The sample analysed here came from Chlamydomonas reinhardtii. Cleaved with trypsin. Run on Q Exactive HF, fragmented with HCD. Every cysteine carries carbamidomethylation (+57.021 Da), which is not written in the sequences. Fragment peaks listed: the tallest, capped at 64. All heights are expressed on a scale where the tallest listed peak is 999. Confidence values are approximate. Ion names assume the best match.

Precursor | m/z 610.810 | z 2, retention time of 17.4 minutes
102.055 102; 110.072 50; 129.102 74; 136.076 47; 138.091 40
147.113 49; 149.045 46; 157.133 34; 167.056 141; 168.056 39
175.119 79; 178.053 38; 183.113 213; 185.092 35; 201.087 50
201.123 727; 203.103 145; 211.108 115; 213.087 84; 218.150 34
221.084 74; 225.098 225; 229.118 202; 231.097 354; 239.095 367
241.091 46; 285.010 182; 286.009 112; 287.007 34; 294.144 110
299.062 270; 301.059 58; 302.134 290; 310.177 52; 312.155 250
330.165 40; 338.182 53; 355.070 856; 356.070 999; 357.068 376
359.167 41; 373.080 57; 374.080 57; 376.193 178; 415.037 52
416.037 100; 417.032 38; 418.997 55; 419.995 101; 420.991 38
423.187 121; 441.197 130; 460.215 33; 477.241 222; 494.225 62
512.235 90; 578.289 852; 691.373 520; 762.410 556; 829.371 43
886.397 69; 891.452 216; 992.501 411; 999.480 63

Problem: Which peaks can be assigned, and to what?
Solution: 175.119 [y1 +R]; 376.193 [y4 +GGS]; 477.241 [y5 +T]; 578.289 [y6 +T]; 691.373 [y7 +I]; 762.410 [y8 +A]; 891.452 [y9 +E]; 992.501 [y10 +T]; 229.118 [b2 +EV]; 330.165 [b3 +T]; 359.167 [y4-NH3]; 460.215 [y5-NH3]; 211.108 [b2-H2O]; 312.155 [b3-H2O]; 441.197 [b4-H2O]; 512.235 [b5-H2O]; 102.055 [a1]; 201.123 [a2]; 185.092 [TT-H2O internal]; 201.087 [EA internal]; 203.103 [TT internal]; 213.087 [TE-H2O internal]; 231.097 [TE internal]; 302.134 [TEA internal]

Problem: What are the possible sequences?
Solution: EVTEAITTGGSR
Estimated confidence: 99%

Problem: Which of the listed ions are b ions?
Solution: b2 and b3.

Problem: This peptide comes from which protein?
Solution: Dynein axonemal heavy chain 7 (CHLRE_02g141606v5, A0A2K3E486), residues 1312 to 1323 (other genes whose proteins hold it: 1).

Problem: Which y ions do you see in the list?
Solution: y1, y4, y5, y6, y7, y8, y9 and y10.